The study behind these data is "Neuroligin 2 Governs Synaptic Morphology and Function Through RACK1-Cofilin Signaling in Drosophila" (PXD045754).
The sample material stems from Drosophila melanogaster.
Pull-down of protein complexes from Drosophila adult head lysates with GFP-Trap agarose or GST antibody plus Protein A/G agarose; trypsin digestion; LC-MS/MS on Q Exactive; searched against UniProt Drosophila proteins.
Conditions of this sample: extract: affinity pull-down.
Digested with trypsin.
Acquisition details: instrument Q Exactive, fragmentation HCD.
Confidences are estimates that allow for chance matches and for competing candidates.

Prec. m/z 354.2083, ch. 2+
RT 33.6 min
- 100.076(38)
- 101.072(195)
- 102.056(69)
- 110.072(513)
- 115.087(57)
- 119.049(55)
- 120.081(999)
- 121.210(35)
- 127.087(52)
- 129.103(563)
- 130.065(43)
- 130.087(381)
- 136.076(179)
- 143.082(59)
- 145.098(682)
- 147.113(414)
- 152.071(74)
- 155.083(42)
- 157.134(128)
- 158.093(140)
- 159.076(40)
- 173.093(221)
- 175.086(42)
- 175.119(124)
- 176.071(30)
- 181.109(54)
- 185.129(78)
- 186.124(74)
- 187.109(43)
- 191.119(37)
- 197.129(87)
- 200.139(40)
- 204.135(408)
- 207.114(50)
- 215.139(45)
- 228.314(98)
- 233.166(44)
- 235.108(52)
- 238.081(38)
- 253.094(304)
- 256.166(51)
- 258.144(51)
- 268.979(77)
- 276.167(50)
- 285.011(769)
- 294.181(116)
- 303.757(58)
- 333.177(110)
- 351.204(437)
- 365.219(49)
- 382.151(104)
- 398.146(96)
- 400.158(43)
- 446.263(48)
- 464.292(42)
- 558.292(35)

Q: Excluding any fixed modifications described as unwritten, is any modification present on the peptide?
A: Nope.

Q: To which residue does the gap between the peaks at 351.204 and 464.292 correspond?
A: The gap is 113.088, which matches leucine or isoleucine (L/I), residue mass 113.084.

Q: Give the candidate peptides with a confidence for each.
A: TAAIFGK (probable, 95%)

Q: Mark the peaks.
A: 147.113 is y1; 204.135 is y2; 351.204 is y3; 464.292 is y4; 173.093 is b2; 129.103 is y1-H2O; 130.087 is y1-NH3; 186.124 is y2-H2O; 187.109 is y2-NH3; 155.083 is b2-H2O; 145.098 is a2; 115.087 is internal AA-CO; 143.082 is internal AA; 157.134 is internal AI-CO; 185.129 is internal AI; 256.166 is internal AAI; 120.081 is imm(F)

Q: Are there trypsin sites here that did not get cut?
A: None.

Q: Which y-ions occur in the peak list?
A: y1, y2, y3 and y4.

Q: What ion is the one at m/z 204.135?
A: m/z 204.135 corresponds to y2, i.e. the last 2 residues (GK), charge 1+.